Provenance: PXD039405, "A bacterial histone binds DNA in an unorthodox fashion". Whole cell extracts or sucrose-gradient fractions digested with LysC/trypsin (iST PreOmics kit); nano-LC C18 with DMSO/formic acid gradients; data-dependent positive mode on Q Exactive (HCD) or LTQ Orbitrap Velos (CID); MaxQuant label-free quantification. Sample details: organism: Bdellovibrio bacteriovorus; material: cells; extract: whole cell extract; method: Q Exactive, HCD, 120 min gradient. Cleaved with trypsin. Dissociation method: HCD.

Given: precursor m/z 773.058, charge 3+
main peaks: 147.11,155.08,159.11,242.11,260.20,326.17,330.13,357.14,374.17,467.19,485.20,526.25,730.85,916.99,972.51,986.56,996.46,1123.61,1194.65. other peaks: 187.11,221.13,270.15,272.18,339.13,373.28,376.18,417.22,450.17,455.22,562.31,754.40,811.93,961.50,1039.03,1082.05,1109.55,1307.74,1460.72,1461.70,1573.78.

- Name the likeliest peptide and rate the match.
  GPSDQPLDEALAHNEQLEILK (99%)

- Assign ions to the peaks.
  147.11 (y1), 155.08 (b2), 242.11 (b3), 260.20 (y2), 326.17 (internal-PLD), 339.13 (b4-H2O), 357.14 (b4), 373.28 (y3), 455.22 (internal-PLDE), 467.19 (b5-H2O), 485.20 (b5), 526.25 (internal-PLDEA), 562.31 (y9++), 754.40 (y13++), 811.93 (y14++), 916.99 (y16++), 972.51 (y17-NH3++), 986.56 (y8), 1082.05 (y19++), 1123.61 (y9), 1194.65 (y10), 1307.74 (y11)